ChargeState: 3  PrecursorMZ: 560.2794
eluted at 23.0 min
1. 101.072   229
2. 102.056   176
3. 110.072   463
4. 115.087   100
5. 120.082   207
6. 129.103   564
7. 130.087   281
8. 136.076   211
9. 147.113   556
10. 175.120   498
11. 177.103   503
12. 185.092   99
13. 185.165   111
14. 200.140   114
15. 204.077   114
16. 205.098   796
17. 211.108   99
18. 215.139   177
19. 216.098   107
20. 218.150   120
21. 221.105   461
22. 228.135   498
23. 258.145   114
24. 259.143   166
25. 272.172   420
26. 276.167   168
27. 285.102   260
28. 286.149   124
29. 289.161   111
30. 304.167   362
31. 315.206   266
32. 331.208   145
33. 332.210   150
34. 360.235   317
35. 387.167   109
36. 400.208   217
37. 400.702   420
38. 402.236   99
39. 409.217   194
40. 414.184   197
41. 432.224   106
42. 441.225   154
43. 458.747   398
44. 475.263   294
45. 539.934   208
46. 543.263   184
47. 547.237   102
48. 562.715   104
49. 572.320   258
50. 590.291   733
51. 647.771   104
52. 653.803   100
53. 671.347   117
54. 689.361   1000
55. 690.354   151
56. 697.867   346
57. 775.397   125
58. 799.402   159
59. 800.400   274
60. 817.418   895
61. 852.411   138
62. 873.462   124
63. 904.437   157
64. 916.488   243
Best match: M[+15.9949]HPSLSHSEALASPAK
Posterior probability: 90%
Competing matches: none
Formula: C71H115N21O24S
Calculated mass: 1677.8145 Da
Share of listed intensity explained: 32%
Cleavages seen: 7 of 15
Protein: Rapamycin-insensitive companion of mTOR (RICTOR, Q6R327)
Residues: 1341-1356
Peak labels: 102.056: imm(E), 110.072: imm(H), 129.103: y1-H2O, 130.087: y1-NH3, 147.113: y1, 200.140: y2-H2O, 218.150: y2, 221.105: b2-CH4SO, 228.135: y5-H2O^2, 285.102: b2, 315.206: y3, 402.236: y4, 547.237: b10^2, 689.361: y14-NH3^2, 697.867: y14^2, 873.462: y9
Probably mixed in: GFVQVDDGRK [z=2] - 205.098: b2, 304.167: b3, 360.235: y3, 432.224: b4, 475.263: y4, 590.291: y5, 817.418: y7, 916.488: y8

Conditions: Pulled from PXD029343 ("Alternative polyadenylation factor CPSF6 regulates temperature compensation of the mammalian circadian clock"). This one is from Homo sapiens. The study asks how knockdown of the polyadenylation factor CPSF6 alters temperature compensation of the circadian clock in human U-2 OS cells. Control (non-silencing shRNA) and CPSF6 knockdown cells were grown at 32, 37 and 39 °C in four replicates each. Proteomes were compared alongside 3′-end RNA-seq. Conditions of this sample: strain: U-2 OS; material: cells. Protease: trypsin. Peptides were fragmented with HCD and the spectra were recorded on Q Exactive HF.